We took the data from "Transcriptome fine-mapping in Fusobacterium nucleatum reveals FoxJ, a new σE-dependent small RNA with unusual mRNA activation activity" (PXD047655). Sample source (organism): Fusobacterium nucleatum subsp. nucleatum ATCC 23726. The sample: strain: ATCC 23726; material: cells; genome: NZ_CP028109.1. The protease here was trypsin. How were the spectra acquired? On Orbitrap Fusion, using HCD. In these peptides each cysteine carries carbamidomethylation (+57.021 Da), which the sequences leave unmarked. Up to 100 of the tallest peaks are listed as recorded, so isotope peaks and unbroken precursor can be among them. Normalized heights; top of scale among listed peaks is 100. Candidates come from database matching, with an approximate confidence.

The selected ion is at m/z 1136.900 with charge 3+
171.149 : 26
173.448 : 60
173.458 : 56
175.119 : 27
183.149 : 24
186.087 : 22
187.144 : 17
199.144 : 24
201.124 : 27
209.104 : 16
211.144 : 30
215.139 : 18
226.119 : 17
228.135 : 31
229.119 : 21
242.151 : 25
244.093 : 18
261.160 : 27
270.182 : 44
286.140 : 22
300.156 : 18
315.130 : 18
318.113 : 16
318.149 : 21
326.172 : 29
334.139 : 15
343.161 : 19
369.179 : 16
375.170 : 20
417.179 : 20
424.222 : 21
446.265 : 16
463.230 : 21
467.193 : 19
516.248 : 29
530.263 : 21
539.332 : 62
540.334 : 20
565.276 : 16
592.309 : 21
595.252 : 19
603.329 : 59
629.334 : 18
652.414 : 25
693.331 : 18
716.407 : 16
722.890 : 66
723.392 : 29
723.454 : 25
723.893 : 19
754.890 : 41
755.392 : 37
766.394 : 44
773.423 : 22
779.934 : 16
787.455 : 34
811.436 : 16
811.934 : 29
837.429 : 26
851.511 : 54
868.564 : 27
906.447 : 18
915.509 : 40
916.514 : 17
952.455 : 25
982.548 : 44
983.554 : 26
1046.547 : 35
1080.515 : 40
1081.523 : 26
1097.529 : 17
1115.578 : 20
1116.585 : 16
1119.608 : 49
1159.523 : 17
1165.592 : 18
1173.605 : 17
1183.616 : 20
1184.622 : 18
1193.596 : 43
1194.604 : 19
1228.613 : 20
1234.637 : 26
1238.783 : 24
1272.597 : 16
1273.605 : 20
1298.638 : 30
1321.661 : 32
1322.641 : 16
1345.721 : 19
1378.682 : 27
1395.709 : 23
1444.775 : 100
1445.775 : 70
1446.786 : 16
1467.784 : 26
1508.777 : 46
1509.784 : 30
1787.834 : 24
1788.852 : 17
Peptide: VVAMDLHADQIQGFFDIPLDHMQALPLM[Oxidation]AR, 99%
Formula: C152H238N40O43S3 | Theoretical neutral mass: 3407.6829 Da | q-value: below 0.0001 | Protein match: Ribose-phosphate pyrophosphokinase (prs, Q8RHM2) | Protein positions: 127-156 | Protein's organism: Fusobacterium nucleatum
Peak identities: 175.119 [y1]; 603.329 [y5]; 716.407 [y6]; 787.455 [y7]; 915.509 [y8]; 1046.547 [y9]; 1183.616 [y10]; 592.309 [y10++]; 1298.638 [y11]; 1508.777 [y13]; 754.890 [y13++]; 811.436 [y14++]; 199.144 [b2]; 270.182 [b3]; 516.248 [b5]; 629.334 [b6]; 766.394 [b7]; 837.429 [b8]; 952.455 [b9]; 1080.515 [b10]; 1193.596 [b11]; 1321.661 [b12]; 1378.682 [b13]; 1787.834 [b16]; 539.332 [y5-CH4SO]; 652.414 [y6-CH4SO]; 723.454 [y7-CH4SO]; 851.511 [y8-CH4SO]; 982.548 [y9-CH4SO]; 1119.608 [y10-CH4SO]; 1234.637 [y11-CH4SO]; 1444.775 [y13-CH4SO]; 722.890 [y13-CH4SO++]; 171.149 [a2]; 315.130 [int ADQ]; 318.113 [int AMD]; 326.172 [int DIP]; 417.179 [int VAMD]; 463.230 [int PLDH]; 467.193 [int GFFD]; 540.334 [y5-CH4SO 13C]; 723.392 [y13-CH4SO++ 13C]; 723.893 [y13-CH4SO++ 13C2]; 755.392 [y13++ 13C]; 811.934 [y14++ 13C]; 916.514 [y8 13C]; 983.554 [y9-CH4SO 13C]; 1081.523 [b10 13C]; 1184.622 [y10 13C]; 1194.604 [b11 13C]; 1445.775 [y13-CH4SO 13C]; 1446.786 [y13-CH4SO 13C2]; 1509.784 [y13 13C]; 1788.852 [b16 13C]